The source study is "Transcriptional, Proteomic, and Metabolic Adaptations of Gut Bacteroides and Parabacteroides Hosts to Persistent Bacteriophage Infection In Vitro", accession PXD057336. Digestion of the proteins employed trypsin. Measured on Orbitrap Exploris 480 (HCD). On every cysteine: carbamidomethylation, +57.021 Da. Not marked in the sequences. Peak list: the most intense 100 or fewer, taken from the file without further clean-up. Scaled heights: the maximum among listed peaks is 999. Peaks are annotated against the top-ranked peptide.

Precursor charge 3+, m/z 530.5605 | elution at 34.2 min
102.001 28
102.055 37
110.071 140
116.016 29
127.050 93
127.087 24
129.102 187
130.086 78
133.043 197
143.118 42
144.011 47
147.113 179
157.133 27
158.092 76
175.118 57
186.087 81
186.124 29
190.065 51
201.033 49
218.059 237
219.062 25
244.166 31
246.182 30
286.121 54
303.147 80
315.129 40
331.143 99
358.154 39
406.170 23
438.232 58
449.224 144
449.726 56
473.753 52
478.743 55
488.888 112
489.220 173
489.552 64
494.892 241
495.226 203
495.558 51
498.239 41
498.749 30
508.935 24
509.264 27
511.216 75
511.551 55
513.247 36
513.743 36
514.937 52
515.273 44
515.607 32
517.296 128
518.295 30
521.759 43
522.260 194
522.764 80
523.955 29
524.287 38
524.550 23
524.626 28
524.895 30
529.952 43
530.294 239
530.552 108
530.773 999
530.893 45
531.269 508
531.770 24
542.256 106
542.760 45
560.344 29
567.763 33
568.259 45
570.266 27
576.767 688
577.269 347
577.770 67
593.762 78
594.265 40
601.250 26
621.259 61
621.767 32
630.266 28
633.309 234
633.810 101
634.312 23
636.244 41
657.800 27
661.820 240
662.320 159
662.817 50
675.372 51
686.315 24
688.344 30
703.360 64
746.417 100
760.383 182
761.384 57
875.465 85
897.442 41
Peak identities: no assignments
Assignment: unassigned